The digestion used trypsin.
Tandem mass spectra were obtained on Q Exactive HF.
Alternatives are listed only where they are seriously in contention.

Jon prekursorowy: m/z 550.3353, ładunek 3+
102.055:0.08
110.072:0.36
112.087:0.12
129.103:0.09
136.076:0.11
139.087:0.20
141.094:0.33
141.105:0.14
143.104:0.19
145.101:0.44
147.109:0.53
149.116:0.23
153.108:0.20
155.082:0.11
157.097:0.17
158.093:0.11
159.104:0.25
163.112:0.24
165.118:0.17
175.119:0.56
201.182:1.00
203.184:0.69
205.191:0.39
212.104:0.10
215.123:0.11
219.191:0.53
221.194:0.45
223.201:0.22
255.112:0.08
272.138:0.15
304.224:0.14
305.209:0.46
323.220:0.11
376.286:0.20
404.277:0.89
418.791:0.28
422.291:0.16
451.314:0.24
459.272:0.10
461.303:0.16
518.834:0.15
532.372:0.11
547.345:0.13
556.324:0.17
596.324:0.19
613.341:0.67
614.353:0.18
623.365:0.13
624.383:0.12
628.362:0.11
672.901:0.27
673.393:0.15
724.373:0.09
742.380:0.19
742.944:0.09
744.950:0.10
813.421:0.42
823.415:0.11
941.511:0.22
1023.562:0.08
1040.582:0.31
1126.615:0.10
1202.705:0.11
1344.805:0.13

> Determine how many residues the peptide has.
It contains 10 residues.

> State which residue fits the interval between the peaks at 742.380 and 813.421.
The residue matching the gap of 71.041 is alanine (A), residue mass 71.037.

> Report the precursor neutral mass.
M = (m/z − 1.00728) × 3 = 1647.984 Da.

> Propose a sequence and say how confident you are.
(itraq8)-VK(itraq8)AEGPGLNR
Estimated probability: 99%

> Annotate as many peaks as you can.
immonium E at 102.055, immonium R-17 at 112.087, y1-17 at 158.093, y1 at 175.119, internal-GPG at 212.104, y2-17 at 272.138, a1 at 376.286, b1 at 404.277, b2^2+ at 418.791, y4 at 459.272, b4^2+ at 518.834, b5^2+ at 547.345, y5 at 556.324, y6 at 613.341, y9-18^2+ at 614.353, y9^2+ at 623.365, b7^2+ at 624.383, y7-18 at 724.373, y7 at 742.380, y8 at 813.421

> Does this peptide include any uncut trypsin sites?
1: after K2.

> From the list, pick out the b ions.
b1, b2, b4, b5 and b7.

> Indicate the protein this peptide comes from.
Filamin C (FLNC, A0A452FH25), residues 871 to 880 (other genes whose proteins hold it: 1).

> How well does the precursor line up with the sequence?
That is an error of -2.5 ppm, since the calculated m/z is 550.3367.